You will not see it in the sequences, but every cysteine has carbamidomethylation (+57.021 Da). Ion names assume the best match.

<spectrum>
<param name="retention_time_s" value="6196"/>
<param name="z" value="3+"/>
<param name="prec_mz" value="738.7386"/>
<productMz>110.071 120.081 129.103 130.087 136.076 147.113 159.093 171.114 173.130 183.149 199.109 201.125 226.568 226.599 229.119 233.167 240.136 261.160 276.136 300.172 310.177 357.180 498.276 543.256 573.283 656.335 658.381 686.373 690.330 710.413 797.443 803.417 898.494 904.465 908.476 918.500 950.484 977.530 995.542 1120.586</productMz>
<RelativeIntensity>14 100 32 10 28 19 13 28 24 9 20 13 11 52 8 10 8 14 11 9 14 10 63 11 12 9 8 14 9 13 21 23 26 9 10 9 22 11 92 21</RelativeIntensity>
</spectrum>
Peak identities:
| m/z | ion |
|---|---|
| 147.113 | y(1) |
| 310.177 | y(2) |
| 710.413 | y(6) |
| 797.443 | y(7) |
| 898.494 | y(8) |
| 995.542 | y(9) |
| 498.276 | y(9)^2 |
| 690.330 | b(6) |
| 803.417 | b(7) |
| 950.484 | b(8) |
| 1120.586 | b(10) |
| 129.103 | y(1)-H2O |
| 130.087 | y(1)-NH3 |
| 977.530 | y(9)-H2O |
| 171.114 | int GL |
| 173.130 | int SL-CO |
| 199.109 | int PT |
| 201.125 | int SL |
| 233.167 | int LF-CO |
| 261.160 | int LF |
| 300.172 | int WL |
| 357.180 | int N(deam)GLA |
| 120.081 | imm(F) |
| 136.076 | imm(Y) |
| 159.093 | imm(W) |
Assignment: FN(deam)GLAWLFLGVPTSSSLLYK - 95%
PTMs: deamidation on N2
Molecular formula: C108H160N22O28
Error: +7.5 ppm
Explained intensity: 77%

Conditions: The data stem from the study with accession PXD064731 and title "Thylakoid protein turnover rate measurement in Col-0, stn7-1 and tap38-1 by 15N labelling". Species sampled: Arabidopsis thaliana. The sample: strain: Col-0; genotype: wild type; treatment: 15N metabolic labelling. Proteolytic enzyme: trypsin. MS instrument: Orbitrap Exploris 240 | fragmentation: HCD.